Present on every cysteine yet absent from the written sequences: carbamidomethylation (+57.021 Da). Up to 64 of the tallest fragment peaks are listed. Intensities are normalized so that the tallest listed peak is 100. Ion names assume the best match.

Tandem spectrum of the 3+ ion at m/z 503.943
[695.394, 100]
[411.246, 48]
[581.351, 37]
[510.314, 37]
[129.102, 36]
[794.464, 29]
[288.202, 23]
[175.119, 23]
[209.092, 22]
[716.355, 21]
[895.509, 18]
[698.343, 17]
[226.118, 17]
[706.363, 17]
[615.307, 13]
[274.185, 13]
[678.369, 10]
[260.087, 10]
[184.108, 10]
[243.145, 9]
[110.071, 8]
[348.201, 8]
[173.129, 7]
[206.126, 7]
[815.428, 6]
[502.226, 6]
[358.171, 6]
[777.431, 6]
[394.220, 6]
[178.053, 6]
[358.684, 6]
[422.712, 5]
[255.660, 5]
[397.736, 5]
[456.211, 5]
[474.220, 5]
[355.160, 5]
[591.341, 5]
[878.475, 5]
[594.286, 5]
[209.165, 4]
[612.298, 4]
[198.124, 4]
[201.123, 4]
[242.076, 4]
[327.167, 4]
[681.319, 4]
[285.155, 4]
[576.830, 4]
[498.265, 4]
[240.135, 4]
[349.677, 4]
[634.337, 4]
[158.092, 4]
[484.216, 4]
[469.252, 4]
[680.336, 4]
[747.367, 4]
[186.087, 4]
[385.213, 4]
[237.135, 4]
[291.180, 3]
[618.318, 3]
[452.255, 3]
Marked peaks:
- 175.119: y1 +R
- 274.185: y2 +V
- 411.246: y3 +H
- 206.126: y3 2+
- 510.314: y4 +V
- 255.660: y4 2+
- 581.351: y5 +A
- 291.180: y5 2+
- 695.394: y6 +N
- 348.201: y6 2+
- 794.464: y7 +V
- 397.736: y7 2+
- 895.509: y8 +T
- 576.830: y11 2+ +GSL
- 634.337: y12 2+ +D
- 243.145: b2 +NK
- 358.171: b3 +D
- 502.226: b5 +GS
- 615.307: b6 +L
- 716.355: b7 +T
- 358.684: b7 2+
- 815.428: b8 +V
- 158.092: y1-NH3
- 394.220: y3-NH3
- 678.369: y6-NH3
- 777.431: y7-NH3
- 878.475: y8-NH3
- 226.118: b2-NH3
- 484.216: b5-H2O
- 698.343: b7-H2O
- 349.677: b7-H2O 2+
- 498.265: p-NH3 3+
- 173.129: SL-CO internal
- 186.087: NA internal
- 201.123: SL internal
- 237.135: VH internal
- 242.076: DGS-H2O internal
- 260.087: DGS internal
- 285.155: VNA internal
- 110.071: immonium H
Candidate: NKDGSLTVNAVHVR
Confidence: fairly high
Next best: n/a
PTMs: none; Formula: C63H108N22O21; Monoisotopic mass: 1508.8059 Da; Intensity explained: 74%; Cleavages seen: 11 of 13; Protein match: Secreted protein (RAM_03835, A0A9R0NRF1); Location: 180-193; Species: Amycolatopsis mediterranei; Residues the ladder does not order: N1-K2, G4-S5

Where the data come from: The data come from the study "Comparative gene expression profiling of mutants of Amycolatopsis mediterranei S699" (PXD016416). Sample from Amycolatopsis mediterranei S699. Sample conditions: material: cells. Digestion protease: trypsin. The mass spectrometer was Q Exactive.